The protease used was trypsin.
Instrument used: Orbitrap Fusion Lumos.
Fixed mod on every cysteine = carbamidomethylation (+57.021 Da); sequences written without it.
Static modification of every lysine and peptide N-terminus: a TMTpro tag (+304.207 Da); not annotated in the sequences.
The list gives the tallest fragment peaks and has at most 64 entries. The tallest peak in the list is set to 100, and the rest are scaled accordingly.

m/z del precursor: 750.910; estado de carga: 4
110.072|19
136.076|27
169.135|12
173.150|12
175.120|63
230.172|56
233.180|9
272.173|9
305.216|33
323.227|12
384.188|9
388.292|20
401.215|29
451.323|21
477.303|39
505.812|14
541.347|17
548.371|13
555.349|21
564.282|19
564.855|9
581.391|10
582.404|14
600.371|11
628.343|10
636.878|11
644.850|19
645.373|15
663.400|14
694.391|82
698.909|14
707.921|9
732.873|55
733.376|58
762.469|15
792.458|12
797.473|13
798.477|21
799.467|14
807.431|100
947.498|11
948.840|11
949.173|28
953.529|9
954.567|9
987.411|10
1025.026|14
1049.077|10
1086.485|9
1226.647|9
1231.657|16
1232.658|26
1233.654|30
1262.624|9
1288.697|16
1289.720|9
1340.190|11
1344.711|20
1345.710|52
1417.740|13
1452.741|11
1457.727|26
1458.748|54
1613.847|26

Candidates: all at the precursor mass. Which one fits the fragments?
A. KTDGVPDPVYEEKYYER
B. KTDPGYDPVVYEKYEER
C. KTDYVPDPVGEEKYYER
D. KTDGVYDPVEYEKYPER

Choice D (KTDGVYDPVEYEKYPER). Matching b and y ions: 4 for A, 3 for B, 2 for C and 14 for D.

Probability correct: 0.99
Ion assignments:
y10^2 807.431
b7^2 694.391
y1 175.120
b3^2 477.303
intact tag 305.216
y3 401.215
immonium Y 136.076
y10 1613.847
b5^2 555.349
y4 564.282
y7^2 644.850
y7 1288.697
b4^2 505.812
y8 1417.740
b9^2 792.458
b6^2 636.878
y3-17 384.188